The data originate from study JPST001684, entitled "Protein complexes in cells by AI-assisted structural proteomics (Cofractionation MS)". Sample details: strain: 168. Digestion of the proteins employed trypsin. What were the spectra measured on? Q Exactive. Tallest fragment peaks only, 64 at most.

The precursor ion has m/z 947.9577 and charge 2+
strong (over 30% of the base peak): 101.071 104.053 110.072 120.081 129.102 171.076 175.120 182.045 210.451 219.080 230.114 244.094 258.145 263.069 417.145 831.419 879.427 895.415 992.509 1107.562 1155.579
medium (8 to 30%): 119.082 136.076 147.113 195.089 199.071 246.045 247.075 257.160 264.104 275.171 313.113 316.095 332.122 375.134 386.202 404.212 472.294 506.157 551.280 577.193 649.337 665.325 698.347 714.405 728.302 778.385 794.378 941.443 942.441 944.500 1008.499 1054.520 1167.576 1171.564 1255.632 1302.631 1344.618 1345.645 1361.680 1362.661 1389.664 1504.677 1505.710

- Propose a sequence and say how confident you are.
  DSMTVGHIINEFFEQK (almost certain, 98%)

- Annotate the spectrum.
  147.113: y1
275.171: y2
404.212: y3
551.280: y4
698.347: y5
941.443: y7
1054.520: y8
1361.680: y11
728.302: b7
1344.618: b12
129.102: y1-H2O
257.160: y2-H2O
258.145: y2-NH3
386.202: y3-H2O
316.095: b3-H2O
417.145: b4-H2O
101.071: imm Q
104.053: imm M
110.072: imm H
120.081: imm F
942.441: y7 13C

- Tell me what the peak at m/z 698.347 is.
  The annotation at m/z 698.347 is y5, which stands for the last 5 residues (FFEQK), charge 1+.

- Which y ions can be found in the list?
  y1, y2, y3, y4, y5, y7, y8 and y11.

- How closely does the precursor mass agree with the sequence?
  m/z calculated: 947.9538. Resulting error: +4.1 ppm.